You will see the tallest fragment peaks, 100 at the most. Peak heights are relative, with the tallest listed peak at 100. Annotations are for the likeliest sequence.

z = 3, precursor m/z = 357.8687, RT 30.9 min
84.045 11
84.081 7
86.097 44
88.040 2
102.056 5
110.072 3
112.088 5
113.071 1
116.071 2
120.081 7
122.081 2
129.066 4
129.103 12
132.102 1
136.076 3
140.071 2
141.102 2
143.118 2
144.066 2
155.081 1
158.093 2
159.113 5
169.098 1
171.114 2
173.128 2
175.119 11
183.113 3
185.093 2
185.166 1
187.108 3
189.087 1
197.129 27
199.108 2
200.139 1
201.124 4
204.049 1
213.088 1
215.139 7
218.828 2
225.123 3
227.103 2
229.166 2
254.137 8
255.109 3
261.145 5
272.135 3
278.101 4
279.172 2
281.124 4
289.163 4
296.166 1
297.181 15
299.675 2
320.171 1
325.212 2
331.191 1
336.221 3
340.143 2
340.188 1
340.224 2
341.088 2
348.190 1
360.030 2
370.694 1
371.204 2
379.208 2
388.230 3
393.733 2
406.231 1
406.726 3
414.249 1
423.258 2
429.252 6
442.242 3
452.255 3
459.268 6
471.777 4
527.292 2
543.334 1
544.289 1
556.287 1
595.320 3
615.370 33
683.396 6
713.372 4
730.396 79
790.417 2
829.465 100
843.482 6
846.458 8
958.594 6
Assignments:
  175.119 y1 +R
  289.163 y2 +N
  388.230 y3 +V
  459.268 y4 +A
  615.370 y5 +R
  730.396 y6 +D
  829.465 y7 +V
  471.777 y8(2+) +L
  158.093 y1-17
  272.135 y2-17
  371.204 y3-17
  442.242 y4-17
  299.675 y5-17(2+)
  713.372 y6-17
  406.231 y7-18(2+)
  406.726 y7-17(2+)
  225.123 b2-18
  595.320 b5-18
  102.056 a1
  215.139 a2
  143.118 internal AV-28
  171.114 internal AV
  84.045 imm E-18
  86.097 imm L/I
  88.040 imm D
  112.088 imm R-17
First choice: ELVDRAVNR
How sure: 0.99
Modified residues: none; Precursor error: +0.9 ppm; Matched intensity: 61%; Bonds covered: 8 of 8; Order taken from the database: none

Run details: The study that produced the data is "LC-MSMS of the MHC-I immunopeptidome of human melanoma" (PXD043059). Source species: Homo sapiens. Recorded for this sample: extract: MHC class I immunoprecipitated peptides. No protease was added before measurement. Data acquired on orbitrap.